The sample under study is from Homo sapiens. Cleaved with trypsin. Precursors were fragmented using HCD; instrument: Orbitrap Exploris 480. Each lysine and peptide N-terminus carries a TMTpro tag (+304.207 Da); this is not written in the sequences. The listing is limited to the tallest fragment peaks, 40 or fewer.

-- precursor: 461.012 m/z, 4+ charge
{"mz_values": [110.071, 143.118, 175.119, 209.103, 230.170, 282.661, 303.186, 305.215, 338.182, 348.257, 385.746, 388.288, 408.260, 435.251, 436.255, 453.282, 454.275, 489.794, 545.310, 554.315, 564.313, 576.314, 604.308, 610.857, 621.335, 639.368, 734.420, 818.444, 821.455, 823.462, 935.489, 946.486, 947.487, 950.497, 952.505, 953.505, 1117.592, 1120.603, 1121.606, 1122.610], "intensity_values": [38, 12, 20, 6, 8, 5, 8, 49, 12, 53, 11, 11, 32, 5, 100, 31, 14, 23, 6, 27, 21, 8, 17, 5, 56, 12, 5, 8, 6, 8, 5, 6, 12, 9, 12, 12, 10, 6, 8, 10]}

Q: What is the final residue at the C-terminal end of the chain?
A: Residue: arginine (R).

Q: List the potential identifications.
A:
- MQGLEAHKYR: confident, 99%

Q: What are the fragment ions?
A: 110.071 is immonium H; 175.119 is y(1); 209.103 is internal-AH; 303.186 is y(4)+++; 305.215 is intact tag; 338.182 is y(2); 385.746 is y(3)++; 408.260 is a(1); 436.255 is b(1); 454.275 is y(4)++; 489.794 is y(5)++; 545.310 is y(6)-H2O++; 554.315 is y(6)++; 564.313 is b(2); 604.308 is b(3)-NH3; 610.857 is y(7)++; 621.335 is b(3); 639.368 is y(8)++; 734.420 is b(4)

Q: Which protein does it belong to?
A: Tricarboxylate transport protein, mitochondrial (SLC25A1, P53007), residues 248 to 257.

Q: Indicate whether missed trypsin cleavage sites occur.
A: missed=1; after K8.